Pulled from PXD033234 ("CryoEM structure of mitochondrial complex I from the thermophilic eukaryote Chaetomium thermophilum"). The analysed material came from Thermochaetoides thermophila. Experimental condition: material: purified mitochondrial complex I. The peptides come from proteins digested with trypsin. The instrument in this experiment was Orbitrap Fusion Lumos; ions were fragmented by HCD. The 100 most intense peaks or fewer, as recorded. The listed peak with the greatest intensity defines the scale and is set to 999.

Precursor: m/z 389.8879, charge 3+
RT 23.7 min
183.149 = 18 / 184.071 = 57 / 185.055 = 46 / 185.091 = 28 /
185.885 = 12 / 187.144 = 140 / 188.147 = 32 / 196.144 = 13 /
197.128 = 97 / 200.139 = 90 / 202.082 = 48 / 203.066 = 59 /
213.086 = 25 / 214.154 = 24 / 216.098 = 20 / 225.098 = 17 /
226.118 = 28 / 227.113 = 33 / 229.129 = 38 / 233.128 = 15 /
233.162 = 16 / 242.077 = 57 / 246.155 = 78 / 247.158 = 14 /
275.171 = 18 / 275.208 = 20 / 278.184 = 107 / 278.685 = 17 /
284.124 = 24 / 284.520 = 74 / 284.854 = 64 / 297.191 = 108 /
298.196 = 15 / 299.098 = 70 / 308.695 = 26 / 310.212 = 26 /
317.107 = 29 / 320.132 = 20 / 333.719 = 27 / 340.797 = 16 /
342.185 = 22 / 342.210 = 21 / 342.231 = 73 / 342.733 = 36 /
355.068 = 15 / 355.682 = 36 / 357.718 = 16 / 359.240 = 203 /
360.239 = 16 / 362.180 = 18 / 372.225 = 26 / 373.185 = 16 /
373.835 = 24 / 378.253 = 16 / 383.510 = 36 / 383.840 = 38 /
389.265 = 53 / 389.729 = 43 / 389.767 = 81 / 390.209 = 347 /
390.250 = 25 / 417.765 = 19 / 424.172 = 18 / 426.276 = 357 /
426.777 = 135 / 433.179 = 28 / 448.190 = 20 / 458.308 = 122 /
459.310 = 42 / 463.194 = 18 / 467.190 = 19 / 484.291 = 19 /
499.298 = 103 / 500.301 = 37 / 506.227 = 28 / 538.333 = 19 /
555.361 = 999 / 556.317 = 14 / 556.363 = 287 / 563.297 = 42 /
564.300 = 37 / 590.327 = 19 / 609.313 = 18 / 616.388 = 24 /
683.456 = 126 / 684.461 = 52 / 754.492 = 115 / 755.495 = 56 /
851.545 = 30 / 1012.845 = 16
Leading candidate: GGSDPAKPVIAR [0.99]
Elemental formula: C50H86N16O16 | Share of listed intensity explained: 66% | Bonds covered: 8 of 11 | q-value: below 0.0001 | Source protein: Extracellular membrane protein CFEM domain-containing protein (CTHT_0031250, G0S4J7) | Residues: 102-113 | Precursor neutral mass: 1166.642 Da | Residues the ladder does not order: G1-S3, A11-R12
Labelled peaks:
* 184.07 = b3-H2O
* 185.06 = internal SD-H2O
* 185.09 = internal DP-CO
* 197.13 = internal PV
* 200.14 = internal AK
* 202.08 = b3
* 203.07 = internal SD
* 213.09 = internal DP
* 229.13 = y2-NH3
* 246.16 = y2
* 247.16 = y2 M+1
* 278.18 = y5^2
* 278.69 = y5^2 M+1
* 284.12 = internal DPA
* 297.19 = internal PAK
* 298.20 = internal PAK M+1
* 299.10 = b4-H2O
* 310.21 = internal PVI
* 317.11 = b4
* 333.72 = y6-NH3^2
* 342.21 = y3-NH3
* 342.23 = y6^2
* 342.73 = y6^2 M+1
* 359.24 = y3
* 360.24 = y3 M+1
* 417.77 = y8-NH3^2
* 426.28 = y8^2
* 426.78 = y8^2 M+1
* 458.31 = y4
* 459.31 = y4 M+1
* 467.19 = b6-H2O
* 538.33 = y5-NH3
* 555.36 = y5
* 556.36 = y5 M+1
* 683.46 = y6
* 684.46 = y6 M+1
* 754.49 = y7
* 755.50 = y7 M+1
* 851.55 = y8